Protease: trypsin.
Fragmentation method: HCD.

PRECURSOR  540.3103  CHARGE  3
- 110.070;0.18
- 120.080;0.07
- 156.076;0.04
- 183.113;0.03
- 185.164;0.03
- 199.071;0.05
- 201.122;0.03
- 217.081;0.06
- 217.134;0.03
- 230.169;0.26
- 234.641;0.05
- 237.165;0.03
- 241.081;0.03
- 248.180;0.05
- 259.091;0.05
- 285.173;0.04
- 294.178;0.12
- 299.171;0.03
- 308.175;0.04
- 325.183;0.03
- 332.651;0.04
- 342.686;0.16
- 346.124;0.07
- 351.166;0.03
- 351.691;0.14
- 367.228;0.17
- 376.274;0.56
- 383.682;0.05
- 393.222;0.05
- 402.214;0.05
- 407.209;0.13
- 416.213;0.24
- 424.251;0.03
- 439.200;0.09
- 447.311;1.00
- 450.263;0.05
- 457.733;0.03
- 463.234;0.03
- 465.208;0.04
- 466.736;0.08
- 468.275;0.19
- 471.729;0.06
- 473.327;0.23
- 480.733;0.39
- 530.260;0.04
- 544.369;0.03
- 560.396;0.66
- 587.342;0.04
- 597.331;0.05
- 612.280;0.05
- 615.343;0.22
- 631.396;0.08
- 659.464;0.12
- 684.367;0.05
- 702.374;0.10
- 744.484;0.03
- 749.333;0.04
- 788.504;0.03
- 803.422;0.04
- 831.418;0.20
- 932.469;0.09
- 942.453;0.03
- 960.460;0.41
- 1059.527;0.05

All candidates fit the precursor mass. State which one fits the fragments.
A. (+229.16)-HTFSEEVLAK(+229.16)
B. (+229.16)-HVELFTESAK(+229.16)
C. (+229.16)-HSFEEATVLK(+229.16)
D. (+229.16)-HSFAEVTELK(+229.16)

(A)

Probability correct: 99%
Annotated peaks:
  110.070 immonium H
  120.080 immonium F
  199.071 internal SE-H2O
  217.081 internal SE
  230.169 tag ion
  234.641 b2++
  241.081 internal EE-H2O
  259.091 internal EE
  299.171 b3-H2O++
  308.175 b3++
  342.686 b4-H2O++
  346.124 internal SEE
  351.691 b4++
  367.228 b1
  376.274 y1
  407.209 b5-H2O++
  416.213 b5++
  447.311 y2
  450.263 b2-H2O
  468.275 b2
  471.729 b6-H2O++
  480.733 b6++
  560.396 y3
  597.331 b3-H2O
  615.343 b3
  659.464 y4
  684.367 b4-H2O
  702.374 b4
  788.504 y5
  803.422 a5
  831.418 b5
  932.469 a6
  942.453 b6-H2O
  960.460 b6
  1059.527 b7